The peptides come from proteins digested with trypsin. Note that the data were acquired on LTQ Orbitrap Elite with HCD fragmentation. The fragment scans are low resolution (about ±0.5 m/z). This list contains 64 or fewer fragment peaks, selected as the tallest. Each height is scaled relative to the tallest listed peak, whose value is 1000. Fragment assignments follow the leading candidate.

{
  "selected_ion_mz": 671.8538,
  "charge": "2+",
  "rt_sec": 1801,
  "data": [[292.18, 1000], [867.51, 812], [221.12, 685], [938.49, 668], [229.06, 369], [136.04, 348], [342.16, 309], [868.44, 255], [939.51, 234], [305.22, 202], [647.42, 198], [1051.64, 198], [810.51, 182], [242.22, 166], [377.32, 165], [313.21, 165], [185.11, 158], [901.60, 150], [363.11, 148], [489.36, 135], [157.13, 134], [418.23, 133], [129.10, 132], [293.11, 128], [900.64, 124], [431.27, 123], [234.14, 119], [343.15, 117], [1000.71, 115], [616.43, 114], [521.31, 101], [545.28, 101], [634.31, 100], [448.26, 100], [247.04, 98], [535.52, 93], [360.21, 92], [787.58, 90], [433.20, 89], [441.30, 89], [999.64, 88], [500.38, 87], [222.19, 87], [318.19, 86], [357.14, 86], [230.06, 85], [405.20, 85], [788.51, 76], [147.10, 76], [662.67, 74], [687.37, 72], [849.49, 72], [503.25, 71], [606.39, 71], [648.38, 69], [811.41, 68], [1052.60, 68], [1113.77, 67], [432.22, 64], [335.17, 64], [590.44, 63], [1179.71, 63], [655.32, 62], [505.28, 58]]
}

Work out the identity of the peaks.
147.10 → y1
234.14 → y2
305.22 → y3
418.23 → y4
489.36 → y5
590.44 → y6
647.42 → y7
810.51 → y8
867.51 → y9
938.49 → y10
1051.64 → y11
1179.71 → y13
221.12 → b2
292.18 → b3
405.20 → b4
129.10 → y1-H2O
849.49 → y9-H2O
377.32 → a4
448.26 → a5
505.28 → a6
648.38 → y7 iso1
811.41 → y8 iso1
868.44 → y9 iso1
939.51 → y10 iso1
1052.60 → y11 iso1

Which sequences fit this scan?
YGALAGYGTAIASK (99%)

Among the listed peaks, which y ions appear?
y1, y2, y3, y4, y5, y6, y7, y8, y9, y10, y11 and y13.

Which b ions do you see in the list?
b2, b3 and b4.